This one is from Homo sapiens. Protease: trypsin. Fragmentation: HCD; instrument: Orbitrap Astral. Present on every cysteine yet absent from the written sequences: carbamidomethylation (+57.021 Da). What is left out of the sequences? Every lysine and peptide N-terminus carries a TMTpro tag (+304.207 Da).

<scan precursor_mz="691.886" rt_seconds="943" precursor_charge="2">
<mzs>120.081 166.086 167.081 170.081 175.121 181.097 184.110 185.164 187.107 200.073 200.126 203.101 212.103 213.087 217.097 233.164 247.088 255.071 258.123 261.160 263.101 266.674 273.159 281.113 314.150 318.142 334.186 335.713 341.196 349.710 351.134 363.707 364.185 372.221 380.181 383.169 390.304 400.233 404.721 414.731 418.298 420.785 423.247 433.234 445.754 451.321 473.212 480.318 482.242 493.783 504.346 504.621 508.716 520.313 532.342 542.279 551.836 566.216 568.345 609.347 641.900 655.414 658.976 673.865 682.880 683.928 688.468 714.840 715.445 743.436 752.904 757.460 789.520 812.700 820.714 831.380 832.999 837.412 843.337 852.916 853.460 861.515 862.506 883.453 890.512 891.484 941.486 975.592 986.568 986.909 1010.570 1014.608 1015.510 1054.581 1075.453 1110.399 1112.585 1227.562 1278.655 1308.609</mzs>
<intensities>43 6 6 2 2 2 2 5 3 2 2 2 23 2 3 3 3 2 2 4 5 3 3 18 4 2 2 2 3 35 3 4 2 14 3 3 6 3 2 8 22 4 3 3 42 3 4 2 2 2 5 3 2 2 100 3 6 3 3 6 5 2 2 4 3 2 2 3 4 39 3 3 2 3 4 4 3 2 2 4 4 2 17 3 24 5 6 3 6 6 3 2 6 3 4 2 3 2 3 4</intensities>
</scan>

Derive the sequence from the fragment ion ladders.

At charge 2+, a precursor m/z of 691.886 gives a neutral mass of 1381.757 Da.

y series, read from the C-terminus, starting from water plus a proton (19.018):
y1 166.086: +147.068 = F
y2 281.113: +115.027 = D
y3 380.181: +99.068 = V
From: last y ion; to: whole peptide (MH+); difference: 1002.58 = unidentified residues

In the b series, reading runs from the N-terminus and begins at a proton (1.007):
b1 418.298: +417.291 = L/I with the terminal +304.21
b2 532.342: +114.044 = N
b4 743.436: +211.094 = a gap (could be N + P, in either order)
b5 890.512: +147.076 = F

Joining the ladders at b 890.512 and y 380.181: 113.08 = L/I

That gives LN(211.094 Da)FLVDF; these steps do not settle the rest. I and L are not distinguished.

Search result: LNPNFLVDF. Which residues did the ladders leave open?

The gap of 211.094 is PN, calculated 211.096.
The whole peptide comes to 1381.757 Da, against 1381.757 measured.

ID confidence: 0.99
Ions assigned:
| m/z | ion |
|---|---|
| 120.081 | imm(F) |
| 166.086 | y(1) |
| 212.103 | internal-NP |
| 233.164 | internal-FL-CO |
| 261.160 | internal-FL |
| 263.101 | y(2)-H2O |
| 281.113 | y(2) |
| 380.181 | y(3) |
| 390.304 | a(1) |
| 418.298 | b(1) |
| 473.212 | internal-NPNF |
| 504.346 | a(2) |
| 532.342 | b(2) |
| 682.880 | precursor-H2O^2+ |
| 715.445 | a(4) |
| 743.436 | b(4) |
| 862.506 | a(5) |
| 890.512 | b(5) |
| 986.568 | b(6)-NH3 |